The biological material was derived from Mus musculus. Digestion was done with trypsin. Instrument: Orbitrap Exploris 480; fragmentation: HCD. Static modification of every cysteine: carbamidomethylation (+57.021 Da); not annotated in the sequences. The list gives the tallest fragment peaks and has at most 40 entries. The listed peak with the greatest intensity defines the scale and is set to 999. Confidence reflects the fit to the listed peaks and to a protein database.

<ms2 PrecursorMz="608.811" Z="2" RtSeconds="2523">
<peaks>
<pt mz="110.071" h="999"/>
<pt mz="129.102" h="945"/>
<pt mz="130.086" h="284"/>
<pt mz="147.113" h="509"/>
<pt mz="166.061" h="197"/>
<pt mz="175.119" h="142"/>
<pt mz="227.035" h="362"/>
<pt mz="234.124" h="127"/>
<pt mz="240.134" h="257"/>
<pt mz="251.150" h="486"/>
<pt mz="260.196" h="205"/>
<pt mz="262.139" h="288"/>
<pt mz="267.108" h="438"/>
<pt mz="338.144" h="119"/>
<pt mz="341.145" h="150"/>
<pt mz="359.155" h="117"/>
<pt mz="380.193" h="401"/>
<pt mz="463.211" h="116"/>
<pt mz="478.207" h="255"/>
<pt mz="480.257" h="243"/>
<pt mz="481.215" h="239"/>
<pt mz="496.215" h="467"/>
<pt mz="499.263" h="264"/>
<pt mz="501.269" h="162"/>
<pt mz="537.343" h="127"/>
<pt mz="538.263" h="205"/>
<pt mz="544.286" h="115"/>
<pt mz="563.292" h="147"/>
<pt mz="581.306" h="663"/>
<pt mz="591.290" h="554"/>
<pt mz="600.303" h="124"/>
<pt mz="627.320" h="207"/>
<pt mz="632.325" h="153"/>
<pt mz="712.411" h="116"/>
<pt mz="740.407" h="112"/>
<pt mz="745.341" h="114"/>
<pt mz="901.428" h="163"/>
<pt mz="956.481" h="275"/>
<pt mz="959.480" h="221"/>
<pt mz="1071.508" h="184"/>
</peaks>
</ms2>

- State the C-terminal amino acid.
  The residue is lysine (K).

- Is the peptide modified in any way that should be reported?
  No, there is none to report.

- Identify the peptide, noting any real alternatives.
  EKNNVEQDLK (confident, 99%)

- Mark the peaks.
  147.11 → y1
260.20 → y2
632.33 → y5
959.48 → y8
544.29 → y9++
129.10 → y1-H2O
130.09 → y1-NH3
240.13 → b2-H2O
600.30 → precursor-NH3++

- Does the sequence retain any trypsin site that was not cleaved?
  After K2; 1 in total.

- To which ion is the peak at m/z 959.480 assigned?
  Assignment for m/z 959.480: y8, i.e. the last 8 residues (NNVEQDLK), charge 1+.

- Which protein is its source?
  Epidermal growth factor receptor substrate 15 (Eps15, P42567), residues 348 to 357.